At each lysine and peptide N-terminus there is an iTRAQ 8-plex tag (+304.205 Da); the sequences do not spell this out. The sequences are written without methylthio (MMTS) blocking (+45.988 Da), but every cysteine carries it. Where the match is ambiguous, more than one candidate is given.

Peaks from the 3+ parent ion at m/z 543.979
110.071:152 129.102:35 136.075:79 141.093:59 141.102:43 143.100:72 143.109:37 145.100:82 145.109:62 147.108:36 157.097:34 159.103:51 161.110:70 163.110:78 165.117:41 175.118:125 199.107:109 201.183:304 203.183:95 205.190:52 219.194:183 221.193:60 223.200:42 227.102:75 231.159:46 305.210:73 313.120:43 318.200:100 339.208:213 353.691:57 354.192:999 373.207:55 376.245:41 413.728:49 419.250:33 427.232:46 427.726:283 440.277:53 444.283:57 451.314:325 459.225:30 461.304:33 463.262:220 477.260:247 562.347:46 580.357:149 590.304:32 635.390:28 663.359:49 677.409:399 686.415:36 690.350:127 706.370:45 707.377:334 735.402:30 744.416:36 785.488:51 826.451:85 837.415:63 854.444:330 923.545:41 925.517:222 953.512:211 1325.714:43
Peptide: RMDFVPEK (secure, 99%)
Modifications: only the fixed ones
Matched intensity: 60%
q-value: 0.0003
Precursor neutral mass: 1628.915 Da
Identified fragments: internal PE-CO at 199.107 | internal PE at 227.102 | b1++ at 231.159 | whole tag at 305.210 | y3++ at 339.208 | b3++ at 354.192 | b4++ at 427.726 | y1+ at 451.314 | b5++ at 477.260 | y2-H2O+ at 562.347 | y2+ at 580.357 | b7++ at 590.304 | y3+ at 677.409 | b3-NH3+ at 690.350 | b3+ at 707.377 | a4+ at 826.451 | b4-NH3+ at 837.415 | b4+ at 854.444 | y5+ at 923.545 | a5+ at 925.517 | b5+ at 953.512

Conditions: Organism of origin: Triticum aestivum. Experimental condition: strain: near-isogenic line pair qDSI.4B.1-8; material: flag leaf; time: 7 days after anthesis; fraction: 8. Digestion of the proteins employed trypsin. Spectra from Q Exactive HF.